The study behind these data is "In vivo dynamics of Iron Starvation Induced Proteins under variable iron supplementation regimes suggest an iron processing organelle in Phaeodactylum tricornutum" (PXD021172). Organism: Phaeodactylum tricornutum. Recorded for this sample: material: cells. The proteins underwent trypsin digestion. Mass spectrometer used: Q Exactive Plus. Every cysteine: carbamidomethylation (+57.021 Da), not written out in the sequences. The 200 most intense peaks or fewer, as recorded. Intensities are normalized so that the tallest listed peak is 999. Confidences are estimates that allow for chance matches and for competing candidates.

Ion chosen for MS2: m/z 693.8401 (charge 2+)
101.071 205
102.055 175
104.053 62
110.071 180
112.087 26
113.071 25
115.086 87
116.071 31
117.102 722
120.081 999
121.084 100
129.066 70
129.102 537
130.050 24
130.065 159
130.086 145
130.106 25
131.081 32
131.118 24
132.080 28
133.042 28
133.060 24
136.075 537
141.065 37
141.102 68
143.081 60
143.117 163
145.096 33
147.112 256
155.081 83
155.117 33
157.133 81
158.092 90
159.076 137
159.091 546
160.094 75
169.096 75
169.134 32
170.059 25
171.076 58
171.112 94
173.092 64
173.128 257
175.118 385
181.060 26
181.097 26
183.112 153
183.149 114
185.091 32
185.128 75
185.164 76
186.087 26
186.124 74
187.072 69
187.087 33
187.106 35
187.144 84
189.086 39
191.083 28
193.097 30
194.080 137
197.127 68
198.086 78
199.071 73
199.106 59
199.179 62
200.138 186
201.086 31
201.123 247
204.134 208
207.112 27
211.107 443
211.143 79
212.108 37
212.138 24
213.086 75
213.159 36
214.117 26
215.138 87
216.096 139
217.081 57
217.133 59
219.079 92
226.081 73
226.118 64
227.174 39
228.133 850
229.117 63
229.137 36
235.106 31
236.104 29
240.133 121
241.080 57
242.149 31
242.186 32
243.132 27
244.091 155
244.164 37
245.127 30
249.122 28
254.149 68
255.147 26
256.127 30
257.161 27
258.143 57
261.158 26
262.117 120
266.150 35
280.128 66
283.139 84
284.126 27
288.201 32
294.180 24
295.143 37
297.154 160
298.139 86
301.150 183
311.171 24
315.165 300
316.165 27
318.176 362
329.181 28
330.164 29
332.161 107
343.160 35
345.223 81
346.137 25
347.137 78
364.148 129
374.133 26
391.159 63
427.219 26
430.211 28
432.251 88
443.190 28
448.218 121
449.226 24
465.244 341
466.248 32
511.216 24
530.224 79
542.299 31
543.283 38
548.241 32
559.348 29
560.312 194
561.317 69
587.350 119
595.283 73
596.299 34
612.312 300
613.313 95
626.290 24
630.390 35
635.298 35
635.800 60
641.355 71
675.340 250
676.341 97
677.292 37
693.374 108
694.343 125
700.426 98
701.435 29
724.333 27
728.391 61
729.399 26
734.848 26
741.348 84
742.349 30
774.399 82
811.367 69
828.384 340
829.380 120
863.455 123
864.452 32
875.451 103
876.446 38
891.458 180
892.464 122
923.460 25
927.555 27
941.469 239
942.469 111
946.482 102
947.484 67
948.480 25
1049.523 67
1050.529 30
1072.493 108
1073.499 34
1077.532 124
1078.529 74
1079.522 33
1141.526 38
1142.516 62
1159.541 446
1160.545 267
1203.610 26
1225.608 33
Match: VQSMLSEFFNGK [confident]
Chemical formula: C62H95N15O19S
Calculated mass: 1385.6649 Da
Intensity explained: 42%
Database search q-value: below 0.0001
Protein: Protein heat shock protein Hsp70 (HSP70A, B7FQ84)
Protein positions: 347-358
Protein's organism: Phaeodactylum tricornutum
Measured neutral mass: 1385.666 Da
Stretches of unproven order: V1-Q2
Peak labels: 147.11: y1; 204.13: y2; 318.18: y3; 465.24: y4; 612.31: y5; 741.35: y6; 828.38: y7; 941.47: y8; 1159.54: y10; 228.13: b2; 315.17: b3; 129.10: y1-H2O; 130.09: y1-NH3; 186.12: y2-H2O; 187.11: y2-NH3; 301.15: y3-NH3; 448.22: y4-NH3; 595.28: y5-NH3; 724.33: y6-NH3; 923.46: y8-H2O; 1141.53: y10-H2O; 1142.52: y10-NH3; 635.30: y11-H2O++; 211.11: b2-NH3; 297.15: b3-H2O; 298.14: b3-NH3; 200.14: a2; 330.16: int. LSE; 332.16: int. SML; 346.14: int. SEF-H2O; 347.14: int. QSM; 364.15: int. SEF; 511.22: int. SEFF; 101.07: immonium Q; 102.06: immonium E; 104.05: immonium M; 120.08: immonium F; 121.08: immonium F isotope; 212.11: b2-NH3 isotope; 229.14: b2 isotope; 316.17: b3 isotope; 466.25: y4 isotope; 613.31: y5 isotope; 742.35: y6 isotope; 829.38: y7 isotope; 942.47: y8 isotope; 1160.55: y10 isotope